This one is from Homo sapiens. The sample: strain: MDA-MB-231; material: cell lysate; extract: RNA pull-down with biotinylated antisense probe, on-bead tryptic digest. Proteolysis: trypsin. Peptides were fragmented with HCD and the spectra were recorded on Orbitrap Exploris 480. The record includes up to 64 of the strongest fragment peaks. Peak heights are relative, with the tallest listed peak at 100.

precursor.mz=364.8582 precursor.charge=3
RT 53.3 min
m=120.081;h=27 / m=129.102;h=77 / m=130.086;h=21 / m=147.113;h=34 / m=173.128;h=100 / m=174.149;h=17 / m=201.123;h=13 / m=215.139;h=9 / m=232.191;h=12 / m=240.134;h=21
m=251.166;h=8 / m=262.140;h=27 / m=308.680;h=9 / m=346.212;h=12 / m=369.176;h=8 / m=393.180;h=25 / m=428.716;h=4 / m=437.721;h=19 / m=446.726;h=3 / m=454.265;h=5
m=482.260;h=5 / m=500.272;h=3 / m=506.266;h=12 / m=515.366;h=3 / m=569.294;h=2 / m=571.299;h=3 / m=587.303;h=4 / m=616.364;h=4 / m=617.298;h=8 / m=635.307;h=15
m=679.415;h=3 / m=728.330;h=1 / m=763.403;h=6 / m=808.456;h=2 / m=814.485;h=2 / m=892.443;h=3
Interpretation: SLEKEIMDK [99%]
Elemental formula: C46H81N11O17S
Theoretical neutral mass: 1091.5533 Da
Precursor mass error: -0.4 ppm
Explained intensity: 71%
Backbone bonds with an ion: 7 of 8
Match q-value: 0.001
From protein: Transcription factor A, mitochondrial (TFAM, Q00059)
Position in protein: 128-136
Organism: Homo sapiens
Termini: one end was not made by the enzyme
Order not shown by the fragments: S1-L2
Marked peaks:
- a(2), 173.13
- y(1)-H2O, 129.10
- y(1), 147.11
- y(2), 262.14
- y(3), 393.18
- y(1)-NH3, 130.09
- y(7)-H2O++, 437.72
- y(5), 635.31
- b(2), 201.12
- y(4), 506.27
- y(5)-H2O, 617.30
- y(6), 763.40
- b(5), 587.30
- y(7)++, 446.73
- y(7), 892.44
- int LEKE, 500.27
- b(5)-H2O, 569.29